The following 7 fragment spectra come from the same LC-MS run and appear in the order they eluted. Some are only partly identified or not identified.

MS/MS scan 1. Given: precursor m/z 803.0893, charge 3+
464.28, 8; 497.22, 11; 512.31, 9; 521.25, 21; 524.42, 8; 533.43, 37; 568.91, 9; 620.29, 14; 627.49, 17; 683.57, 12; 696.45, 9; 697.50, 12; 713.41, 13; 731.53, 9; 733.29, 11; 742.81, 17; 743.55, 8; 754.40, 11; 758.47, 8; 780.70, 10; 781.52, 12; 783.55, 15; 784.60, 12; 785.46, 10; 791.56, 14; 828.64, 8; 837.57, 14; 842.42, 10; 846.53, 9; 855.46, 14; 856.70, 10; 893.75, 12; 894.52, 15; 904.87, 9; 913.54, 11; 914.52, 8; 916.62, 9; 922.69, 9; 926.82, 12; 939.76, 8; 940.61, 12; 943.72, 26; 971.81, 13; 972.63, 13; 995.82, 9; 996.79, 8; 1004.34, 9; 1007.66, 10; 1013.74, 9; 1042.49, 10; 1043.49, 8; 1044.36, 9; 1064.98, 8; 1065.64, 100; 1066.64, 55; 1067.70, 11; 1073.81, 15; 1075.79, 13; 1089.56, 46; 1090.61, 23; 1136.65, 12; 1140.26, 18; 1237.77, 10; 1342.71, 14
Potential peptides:
1) KEAAEAIEAEGATAPLTELLHSR (99%)
Matched intensity: 44% | Termini: one end was not made by the enzyme
What each peak is: {"y4": 512.31, "y9++": 533.43, "y13++": 683.57, "b7-NH3": 696.45, "b7": 713.41, "y6": 754.40, "y15++": 783.55, "b8": 842.42, "y7": 855.46, "y17++": 904.87, "b9": 913.54, "b9 iso1": 914.52, "b10": 1042.49, "b10 iso1": 1043.49, "y9": 1065.64, "y9 iso1": 1066.64, "b21++": 1073.81, "y21++": 1075.79, "y10": 1136.65, "y22++": 1140.26, "y11": 1237.77, "b14": 1342.71}

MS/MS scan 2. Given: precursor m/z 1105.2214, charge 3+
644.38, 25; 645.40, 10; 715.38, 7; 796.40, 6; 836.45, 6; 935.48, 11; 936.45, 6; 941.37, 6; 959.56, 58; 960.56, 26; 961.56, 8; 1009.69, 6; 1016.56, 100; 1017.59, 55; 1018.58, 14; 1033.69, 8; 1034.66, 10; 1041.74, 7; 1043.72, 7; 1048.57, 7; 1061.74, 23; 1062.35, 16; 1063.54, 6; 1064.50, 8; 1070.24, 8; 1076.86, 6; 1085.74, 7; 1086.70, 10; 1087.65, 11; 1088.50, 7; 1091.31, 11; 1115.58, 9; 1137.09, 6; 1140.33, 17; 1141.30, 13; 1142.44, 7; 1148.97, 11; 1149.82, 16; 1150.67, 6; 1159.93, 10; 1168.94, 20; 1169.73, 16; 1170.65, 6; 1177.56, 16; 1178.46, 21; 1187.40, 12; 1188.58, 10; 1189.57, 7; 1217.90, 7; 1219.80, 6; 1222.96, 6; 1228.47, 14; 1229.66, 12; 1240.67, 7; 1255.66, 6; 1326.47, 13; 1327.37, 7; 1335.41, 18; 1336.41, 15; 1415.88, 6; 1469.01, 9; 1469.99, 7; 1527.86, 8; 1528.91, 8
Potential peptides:
1) EALDHMVEYVAQNTPVTWLVGPFAPGITEK with an M+1 precursor (40%)
2) EALDHMVEYVAQN[Deamidated]TPVTWLVGPFAPGITEK (35%)
3) EALDHMVEYVAQ[Deamidated]NTPVTWLVGPFAPGITEK (10%)
4) none of these (15%)
What each peak is (top candidate): {"y6": 644.38, "y6 iso1": 645.40, "y7": 715.38, "b7": 796.40, "y9": 959.56, "y9 iso1": 960.56, "y10": 1016.56, "y10 iso1": 1017.59, "b9": 1088.50, "y11": 1115.58, "b20-H2O++": 1140.33, "b20++": 1148.97, "b21++": 1177.56, "b11-H2O": 1240.67, "b24++": 1335.41, "b27++": 1469.01}

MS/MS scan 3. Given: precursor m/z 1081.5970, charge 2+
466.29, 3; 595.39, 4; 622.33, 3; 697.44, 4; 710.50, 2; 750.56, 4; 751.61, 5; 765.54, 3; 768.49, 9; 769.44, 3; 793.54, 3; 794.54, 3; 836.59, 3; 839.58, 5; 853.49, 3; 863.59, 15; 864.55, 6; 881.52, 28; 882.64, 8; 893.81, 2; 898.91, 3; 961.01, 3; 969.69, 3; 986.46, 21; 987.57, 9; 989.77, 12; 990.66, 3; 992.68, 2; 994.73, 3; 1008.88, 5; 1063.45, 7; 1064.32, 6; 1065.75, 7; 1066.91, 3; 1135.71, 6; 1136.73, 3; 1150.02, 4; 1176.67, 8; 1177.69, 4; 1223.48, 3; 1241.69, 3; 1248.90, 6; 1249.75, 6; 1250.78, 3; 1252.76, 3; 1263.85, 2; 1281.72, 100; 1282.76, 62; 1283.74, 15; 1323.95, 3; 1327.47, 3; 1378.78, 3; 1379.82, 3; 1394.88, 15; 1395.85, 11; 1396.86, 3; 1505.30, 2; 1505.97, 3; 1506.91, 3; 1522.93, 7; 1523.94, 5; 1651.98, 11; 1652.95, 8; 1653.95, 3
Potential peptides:
1) ALGLGVEQLPVVFEDVVLHQ (99%)
Matched intensity: 73% | Termini: one end was not made by the enzyme
What each peak is: {"y5": 595.39, "b7-H2O": 622.33, "y6": 710.50, "b8-H2O": 750.56, "b8-NH3": 751.61, "b8": 768.49, "b8 iso1": 769.44, "y7": 839.58, "a9": 853.49, "b9-H2O": 863.59, "b9": 881.52, "b9 iso1": 882.64, "y8": 986.46, "y8 iso1": 987.57, "y18++": 989.77, "b12": 1176.67, "b12 iso1": 1177.69, "y11-H2O": 1263.85, "y11": 1281.72, "y11 iso1": 1282.76, "b13": 1323.95, "y12": 1394.88, "y12 iso1": 1395.85, "y13-NH3": 1505.97, "y13-NH3 iso1": 1506.91, "y13": 1522.93, "y13 iso1": 1523.94, "y14": 1651.98, "y14 iso1": 1652.95}

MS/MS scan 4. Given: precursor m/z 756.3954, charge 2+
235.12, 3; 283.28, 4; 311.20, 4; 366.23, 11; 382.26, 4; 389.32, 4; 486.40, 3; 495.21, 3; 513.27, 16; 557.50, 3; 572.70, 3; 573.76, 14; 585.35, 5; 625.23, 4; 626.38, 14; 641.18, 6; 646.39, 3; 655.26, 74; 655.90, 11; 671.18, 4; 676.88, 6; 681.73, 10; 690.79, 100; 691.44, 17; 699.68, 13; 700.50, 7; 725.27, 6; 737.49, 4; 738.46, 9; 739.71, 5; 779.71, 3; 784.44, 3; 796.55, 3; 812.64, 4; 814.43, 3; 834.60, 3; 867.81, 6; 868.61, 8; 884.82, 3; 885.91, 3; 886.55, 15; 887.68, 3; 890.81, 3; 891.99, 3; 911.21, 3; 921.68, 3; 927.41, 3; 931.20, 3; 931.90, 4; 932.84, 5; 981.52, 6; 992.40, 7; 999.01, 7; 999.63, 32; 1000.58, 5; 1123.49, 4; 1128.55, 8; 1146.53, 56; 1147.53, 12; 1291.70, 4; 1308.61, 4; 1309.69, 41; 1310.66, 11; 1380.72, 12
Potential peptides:
1) MLGSPVDSVLFYAI (90%)
2) LMGSPVDSVLFYAI (10%)
The peaks leave doubt about the order of one residue pair.
Matched intensity: 40% | Termini: one end was not made by the enzyme
What each peak is (top candidate): {"y3": 366.23, "b4": 389.32, "b5": 486.40, "y4-H2O": 495.21, "y4": 513.27, "b6": 585.35, "y5": 626.38, "b9": 886.55, "b9 iso1": 887.68, "y8": 927.41, "b10-H2O": 981.52, "b10": 999.63, "b10 iso1": 1000.58, "b11-H2O": 1128.55, "b11": 1146.53, "b11 iso1": 1147.53, "b12-H2O": 1291.70, "b12": 1309.69, "b12 iso1": 1310.66, "y13 or b13": 1380.72}

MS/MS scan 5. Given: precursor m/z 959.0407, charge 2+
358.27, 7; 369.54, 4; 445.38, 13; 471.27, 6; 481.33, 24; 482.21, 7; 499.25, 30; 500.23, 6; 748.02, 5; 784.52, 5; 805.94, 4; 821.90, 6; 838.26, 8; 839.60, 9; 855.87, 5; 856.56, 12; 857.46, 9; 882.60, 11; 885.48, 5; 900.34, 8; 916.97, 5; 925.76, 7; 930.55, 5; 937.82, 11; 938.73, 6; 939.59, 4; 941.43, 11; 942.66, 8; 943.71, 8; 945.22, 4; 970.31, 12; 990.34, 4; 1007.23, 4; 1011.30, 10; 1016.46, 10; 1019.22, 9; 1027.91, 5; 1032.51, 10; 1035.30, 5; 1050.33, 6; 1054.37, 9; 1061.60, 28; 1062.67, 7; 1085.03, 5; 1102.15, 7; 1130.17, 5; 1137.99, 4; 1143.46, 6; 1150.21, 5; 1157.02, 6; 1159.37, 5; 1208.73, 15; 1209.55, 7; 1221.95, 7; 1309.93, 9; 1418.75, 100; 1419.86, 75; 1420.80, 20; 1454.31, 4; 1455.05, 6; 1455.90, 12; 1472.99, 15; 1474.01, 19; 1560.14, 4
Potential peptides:
1) GLNTIPLFVQLLYSPIE (90%)
Matched intensity: 53% | Termini: one end was not made by the enzyme
What each peak is: {"y4": 445.38, "a5": 471.27, "b5-H2O": 481.33, "b5": 499.25, "b5 iso1": 500.23, "b8-NH3": 839.60, "b8": 856.56, "y9": 1061.60, "y9 iso1": 1062.67, "y10": 1208.73, "y10 iso1": 1209.55, "b12": 1309.93, "y12": 1418.75, "y12 iso1": 1419.86, "b13-H2O": 1455.05, "b13-NH3": 1455.90, "b13": 1472.99}

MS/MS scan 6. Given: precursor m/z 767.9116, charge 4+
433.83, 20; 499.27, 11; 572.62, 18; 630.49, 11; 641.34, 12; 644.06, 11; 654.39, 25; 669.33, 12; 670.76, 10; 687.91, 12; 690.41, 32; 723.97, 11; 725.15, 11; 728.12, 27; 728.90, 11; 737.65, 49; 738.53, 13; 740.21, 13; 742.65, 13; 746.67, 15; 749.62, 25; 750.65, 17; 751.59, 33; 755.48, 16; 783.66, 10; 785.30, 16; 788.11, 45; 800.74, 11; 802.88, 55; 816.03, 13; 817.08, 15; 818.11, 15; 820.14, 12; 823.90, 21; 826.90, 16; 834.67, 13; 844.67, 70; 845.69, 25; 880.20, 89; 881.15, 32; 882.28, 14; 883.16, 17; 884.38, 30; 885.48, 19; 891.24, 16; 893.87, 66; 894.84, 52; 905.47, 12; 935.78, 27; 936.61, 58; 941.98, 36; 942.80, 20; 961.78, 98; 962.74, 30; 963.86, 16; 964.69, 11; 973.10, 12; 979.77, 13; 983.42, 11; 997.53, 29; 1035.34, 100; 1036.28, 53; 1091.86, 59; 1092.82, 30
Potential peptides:
1) MLGSPVDSVLFYAITTLHNLLLHQEGAK with an M+1 precursor (55%)
2) MLGSPVDSVLFYAITTLHN[Deamidated]LLLHQEGAK (15%)
3) none of these (30%)
Either deamidation, or the instrument picked a heavier isotope.
What each peak is (top candidate): {"y6": 669.33, "y18+++": 690.41, "y13++": 737.65, "y14++": 788.11, "y15++": 844.67, "y16++": 880.20, "y24+++": 893.87, "y26+++": 941.98, "y17++": 961.78, "y18++": 1035.34, "y19++": 1091.86}

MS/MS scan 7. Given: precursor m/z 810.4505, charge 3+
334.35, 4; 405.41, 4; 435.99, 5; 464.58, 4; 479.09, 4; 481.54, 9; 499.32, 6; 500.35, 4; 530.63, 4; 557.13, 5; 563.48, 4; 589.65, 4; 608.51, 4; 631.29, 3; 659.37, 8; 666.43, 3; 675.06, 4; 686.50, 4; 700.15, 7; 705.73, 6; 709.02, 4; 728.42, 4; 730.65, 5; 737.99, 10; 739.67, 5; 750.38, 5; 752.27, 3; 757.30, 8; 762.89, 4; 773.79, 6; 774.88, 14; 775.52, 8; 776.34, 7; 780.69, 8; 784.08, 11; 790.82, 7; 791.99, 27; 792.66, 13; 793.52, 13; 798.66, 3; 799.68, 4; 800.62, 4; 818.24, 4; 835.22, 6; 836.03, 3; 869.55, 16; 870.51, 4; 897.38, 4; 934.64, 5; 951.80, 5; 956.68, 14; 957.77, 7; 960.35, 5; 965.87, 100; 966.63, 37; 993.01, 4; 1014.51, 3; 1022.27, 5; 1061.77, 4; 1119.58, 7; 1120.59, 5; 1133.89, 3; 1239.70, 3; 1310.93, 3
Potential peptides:
1) GLNTIPLFVQ[Deamidated]LLYSPIENIQR (55%)
2) none of these (45%)
What each peak is: {"b5": 499.32, "y5": 659.37, "y7": 869.55, "y7 iso1": 870.51, "y8": 956.68, "y8 iso1": 957.77, "y16++": 965.87, "y9": 1119.58, "y9 iso1": 1120.59, "b12": 1310.93}

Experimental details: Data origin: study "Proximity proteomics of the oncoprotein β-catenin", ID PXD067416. Source organism: Homo sapiens. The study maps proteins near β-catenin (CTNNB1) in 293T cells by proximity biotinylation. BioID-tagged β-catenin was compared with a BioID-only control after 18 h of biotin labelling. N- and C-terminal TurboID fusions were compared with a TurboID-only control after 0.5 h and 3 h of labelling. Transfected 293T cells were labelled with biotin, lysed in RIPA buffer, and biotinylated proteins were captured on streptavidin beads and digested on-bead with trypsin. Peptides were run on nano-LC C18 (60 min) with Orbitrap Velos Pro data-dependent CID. Recorded for this sample: strain: HEK293T; material: cells, streptavidin pull-down of biotinylated proteins; genotype: BioID-CTNNB1 fusion, transient; treatment: biotin; dose: 50 µM biotin; time: 18 h biotin labelling; medium: DMEM with 10% fetal bovine serum. The proteins were cleaved with trypsin. MS instrument: LTQ Orbitrap Velos | fragmentation: CID. MS2 resolution: low (0.5 m/z tolerance).